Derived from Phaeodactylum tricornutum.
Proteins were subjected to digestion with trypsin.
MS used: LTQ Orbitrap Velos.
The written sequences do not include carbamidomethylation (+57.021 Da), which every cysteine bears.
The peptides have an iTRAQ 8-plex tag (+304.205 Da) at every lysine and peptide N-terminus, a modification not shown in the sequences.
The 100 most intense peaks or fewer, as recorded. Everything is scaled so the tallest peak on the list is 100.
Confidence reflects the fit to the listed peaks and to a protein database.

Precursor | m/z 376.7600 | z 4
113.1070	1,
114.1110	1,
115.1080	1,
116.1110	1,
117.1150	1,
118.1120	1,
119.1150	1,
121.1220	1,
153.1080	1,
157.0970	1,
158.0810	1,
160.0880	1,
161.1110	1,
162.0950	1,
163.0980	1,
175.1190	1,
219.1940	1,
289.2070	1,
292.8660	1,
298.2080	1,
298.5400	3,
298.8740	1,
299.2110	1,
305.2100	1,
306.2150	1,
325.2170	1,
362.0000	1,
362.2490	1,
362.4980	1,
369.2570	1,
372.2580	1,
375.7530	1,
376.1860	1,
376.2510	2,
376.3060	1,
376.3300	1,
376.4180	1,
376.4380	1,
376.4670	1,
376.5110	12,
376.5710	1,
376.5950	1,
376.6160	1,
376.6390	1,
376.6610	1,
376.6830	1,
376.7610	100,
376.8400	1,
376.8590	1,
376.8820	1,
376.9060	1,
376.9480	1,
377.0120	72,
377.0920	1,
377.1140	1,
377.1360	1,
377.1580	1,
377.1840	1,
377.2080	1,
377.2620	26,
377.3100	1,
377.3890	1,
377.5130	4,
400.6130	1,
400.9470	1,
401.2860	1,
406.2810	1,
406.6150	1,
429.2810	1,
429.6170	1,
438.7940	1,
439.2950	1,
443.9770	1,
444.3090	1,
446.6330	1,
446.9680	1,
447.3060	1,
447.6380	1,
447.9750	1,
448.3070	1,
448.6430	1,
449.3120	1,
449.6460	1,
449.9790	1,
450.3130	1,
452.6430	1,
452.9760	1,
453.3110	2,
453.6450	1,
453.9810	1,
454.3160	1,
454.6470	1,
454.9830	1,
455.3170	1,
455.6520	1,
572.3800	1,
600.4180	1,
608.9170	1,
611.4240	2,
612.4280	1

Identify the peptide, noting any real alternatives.
1. KRPLILR (98%)

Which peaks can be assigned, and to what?
376.76 = parent++++, 298.54 = b2+++, 611.42 = y5, 298.87 = b2+++ isotope, 438.79 = b2-NH3++, 447.31 = b2++, 612.43 = y5 isotope, 175.12 = y1, 443.98 = b6+++, 406.28 = b5+++, 119.12 = reporter ion, 306.22 = y5++, 444.31 = b6+++ isotope, 401.29 = y3, 118.11 = reporter ion, 369.26 = b1++, 121.12 = reporter ion, 406.62 = b5+++ isotope, 117.12 = reporter ion, 113.11 = reporter ion, 372.26 = parent-H2O++++, 305.21 = intact tag, 115.11 = reporter ion, 299.21 = b2+++ 2nd isotope, 116.11 = reporter ion, 600.42 = b5-NH3++, 114.11 = reporter ion, 608.92 = b5++, 439.30 = b2-NH3++ isotope

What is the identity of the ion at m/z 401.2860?
Peak m/z 401.2860 -> y3: the last 3 residues (ILR), charge 1+.

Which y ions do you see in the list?
y1, y3 and y5.